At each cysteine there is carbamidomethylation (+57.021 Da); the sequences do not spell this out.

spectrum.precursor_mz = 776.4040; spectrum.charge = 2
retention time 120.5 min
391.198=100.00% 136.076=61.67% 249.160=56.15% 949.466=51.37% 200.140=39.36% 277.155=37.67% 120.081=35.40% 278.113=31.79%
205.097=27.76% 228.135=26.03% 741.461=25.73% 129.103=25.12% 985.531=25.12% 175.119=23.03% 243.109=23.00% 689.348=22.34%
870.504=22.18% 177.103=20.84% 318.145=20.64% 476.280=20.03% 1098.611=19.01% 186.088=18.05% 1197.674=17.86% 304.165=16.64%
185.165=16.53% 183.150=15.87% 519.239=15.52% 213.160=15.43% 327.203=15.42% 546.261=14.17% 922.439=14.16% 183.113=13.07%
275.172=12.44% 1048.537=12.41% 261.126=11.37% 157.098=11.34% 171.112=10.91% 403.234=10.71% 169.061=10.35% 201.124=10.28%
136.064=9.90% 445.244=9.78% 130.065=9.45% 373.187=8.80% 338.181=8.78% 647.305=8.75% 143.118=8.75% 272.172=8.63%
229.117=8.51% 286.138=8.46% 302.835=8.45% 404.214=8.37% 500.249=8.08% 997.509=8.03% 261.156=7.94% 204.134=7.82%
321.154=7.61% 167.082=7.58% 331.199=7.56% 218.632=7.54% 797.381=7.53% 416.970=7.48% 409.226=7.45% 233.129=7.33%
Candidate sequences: {"LYNIVPYGIDEAGK": "very strong"}
Modifications: none | Chemical formula: C72H110N16O22 | Theoretical neutral mass: 1550.7981 Da | Intensity explained: 41% | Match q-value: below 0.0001 | Neutral mass: 1550.793 Da
Fragment annotation: 391.198: b3, 136.076: Y immonium, 249.160: a2, 949.466: y9, 277.155: b2, 129.103: y1-18, 689.348: y7, 318.145: PYG internal, 519.239: y5, 327.203: NIV internal, 546.261: PYGID internal, 275.172: y3, 1048.537: y10, 373.187: b3-18, 286.138: GID internal, 404.214: y4, 204.134: y2
Looks chimeric with: GQGIVLDEPSVVAIR, 2+, precursor 776.94. Ions: 175.119: y1, 186.088: b2, 243.109: b3, 741.461: y7, 870.504: y8, 985.531: y9, 1098.611: y10

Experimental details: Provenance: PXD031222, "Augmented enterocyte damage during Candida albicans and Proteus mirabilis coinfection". Species listed for the study: Candida albicans and Proteus mirabilis HI4320. Recorded for this sample: strain: HI4320; medium: KBM cell culture medium; treatment: none (unconditioned medium); time: 5 h. The digest was prepared with trypsin. Measurements were performed with Q Exactive HF as the instrument.